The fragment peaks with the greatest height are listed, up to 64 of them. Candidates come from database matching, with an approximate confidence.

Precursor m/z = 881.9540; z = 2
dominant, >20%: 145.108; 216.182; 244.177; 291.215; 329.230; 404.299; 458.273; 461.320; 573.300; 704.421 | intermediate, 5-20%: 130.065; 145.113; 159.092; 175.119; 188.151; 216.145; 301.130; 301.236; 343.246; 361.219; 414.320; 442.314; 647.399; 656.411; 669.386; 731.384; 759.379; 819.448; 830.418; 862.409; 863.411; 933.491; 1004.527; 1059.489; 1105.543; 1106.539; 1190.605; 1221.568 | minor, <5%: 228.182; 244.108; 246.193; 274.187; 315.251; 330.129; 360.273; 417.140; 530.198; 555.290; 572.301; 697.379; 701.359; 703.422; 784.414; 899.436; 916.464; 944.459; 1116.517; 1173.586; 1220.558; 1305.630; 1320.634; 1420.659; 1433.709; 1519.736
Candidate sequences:
1. (itraq4)-VVDDWANDGWGLK(itraq4) 0.99
Molecular formula: C75[13C]6H119N19[15N]2O23
Calculated monoisotopic mass: 1761.8930 Da
Mass error: +0.3 ppm
Matched intensity: 78%
Bonds covered: 12 of 12
From protein: Calnexin (Canx, P35564)
Protein positions: 447-459
Protein's organism: Mus musculus
Precursor neutral mass: 1761.893 Da
What each peak is: 573.300 = b_4 | 291.215 = y_1 | 704.421 = y_5 | 461.320 = y_3 | 145.108 = intact tag | 244.177 = b_1 | 458.273 = b_3 | 404.299 = y_2 | 216.182 = a_1 | 159.092 = W immonium | 647.399 = y_4 | 1004.527 = y_8 | 933.491 = y_7 | 343.246 = b_2 | 819.448 = y_6 | 731.384 = a_5 | 759.379 = b_5 | 1190.605 = y_9 | 830.418 = b_6 | 1059.489 = b_8 | 301.130 = internal GWG | 1305.630 = y_10 | 916.464 = y_7-NH3 | 944.459 = b_7 | 315.251 = a_2 | 1116.517 = b_9 | 1420.659 = y_11 | 330.129 = internal VDD | 244.108 = internal GW | 1519.736 = y_12 | 274.187 = y_1-NH3 | 417.140 = internal DDW | 555.290 = b_4-H2O | 1173.586 = y_9-NH3

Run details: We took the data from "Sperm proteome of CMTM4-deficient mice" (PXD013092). The sample comes from Mus musculus. Sample details: material: sperm; itraq mix: Cmtm4 knockout and wild type. The digest was prepared with trypsin. Measured on Q Exactive.